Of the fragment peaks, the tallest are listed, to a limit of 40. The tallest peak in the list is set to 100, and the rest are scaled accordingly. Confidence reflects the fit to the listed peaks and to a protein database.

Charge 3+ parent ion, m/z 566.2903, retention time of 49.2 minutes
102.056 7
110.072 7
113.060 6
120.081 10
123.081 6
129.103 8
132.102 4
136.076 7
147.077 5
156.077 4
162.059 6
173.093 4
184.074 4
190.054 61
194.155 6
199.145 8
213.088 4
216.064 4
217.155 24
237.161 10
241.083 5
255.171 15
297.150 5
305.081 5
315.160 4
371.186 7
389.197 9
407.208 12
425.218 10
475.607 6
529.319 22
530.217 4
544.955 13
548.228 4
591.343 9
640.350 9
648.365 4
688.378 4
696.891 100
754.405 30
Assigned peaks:
102.056	immonium E
132.102	y_1
162.059	a_1
190.054	b_1
213.088	DP internal
241.083	b_2-64
305.081	b_2
544.955	prec-64^3
591.343	y_10^2
648.365	y_11^2
688.378	y_12-17^2
696.891	y_12^2
754.405	y_13^2
Match: [Acetyl]-M[Oxidation]DPNPRAALERQQL - probable, 90%
Theoretical neutral mass: 1695.8363 Da; Bonds covered: 5 of 13; Taxon: Mus musculus

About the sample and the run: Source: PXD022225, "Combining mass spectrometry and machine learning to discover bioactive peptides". Sample origin: Mus musculus. Conditions of this sample: material: brain; strain: C57BL/KS; genotype: Lepr db/+; health: lean control; time: age 15 weeks. Prep note: protease digestion skipped. Fragmentation mode: HCD.